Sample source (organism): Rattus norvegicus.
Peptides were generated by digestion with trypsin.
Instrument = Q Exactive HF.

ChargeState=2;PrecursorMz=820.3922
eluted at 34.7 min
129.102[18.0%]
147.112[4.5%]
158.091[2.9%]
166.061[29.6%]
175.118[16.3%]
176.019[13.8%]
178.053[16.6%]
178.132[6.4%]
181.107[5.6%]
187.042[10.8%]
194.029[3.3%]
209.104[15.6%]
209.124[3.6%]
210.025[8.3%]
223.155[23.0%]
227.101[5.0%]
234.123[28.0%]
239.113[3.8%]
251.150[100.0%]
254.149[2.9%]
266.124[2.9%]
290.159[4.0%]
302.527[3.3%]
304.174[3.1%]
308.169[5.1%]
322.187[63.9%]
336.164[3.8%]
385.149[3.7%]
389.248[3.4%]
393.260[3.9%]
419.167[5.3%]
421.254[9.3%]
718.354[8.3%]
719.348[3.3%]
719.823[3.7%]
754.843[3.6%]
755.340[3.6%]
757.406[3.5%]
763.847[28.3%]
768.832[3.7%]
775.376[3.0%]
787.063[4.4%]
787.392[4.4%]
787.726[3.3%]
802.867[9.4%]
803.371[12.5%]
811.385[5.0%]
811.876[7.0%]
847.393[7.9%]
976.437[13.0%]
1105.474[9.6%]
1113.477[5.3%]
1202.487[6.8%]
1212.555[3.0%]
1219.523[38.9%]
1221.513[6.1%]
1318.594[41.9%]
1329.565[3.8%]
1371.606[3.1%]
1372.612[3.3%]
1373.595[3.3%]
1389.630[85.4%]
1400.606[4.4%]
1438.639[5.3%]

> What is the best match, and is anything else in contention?
1) LHAVNEEEC(nem)TTLR - 0.99

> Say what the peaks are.
ion	m/z
y1-NH3	158.091
y1	175.118
internal-HA-CO	181.107
internal-HA	209.104
a2	223.155
b2	251.150
b3-H2O	304.174
internal-HAV	308.169
b3	322.187
y3	389.248
a4	393.260
b4	421.254
y5	718.354
y12-H2O^2	754.843
y12-NH3^2	755.340
y12^2	763.847
b7-H2O	775.376
parent-H2O^2	811.385
parent-NH3^2	811.876
y6	847.393
y7	976.437
y8	1105.474
y9-NH3	1202.487
y9	1219.523
y10	1318.594
y11-H2O	1371.606
y11-NH3	1372.612
y11	1389.630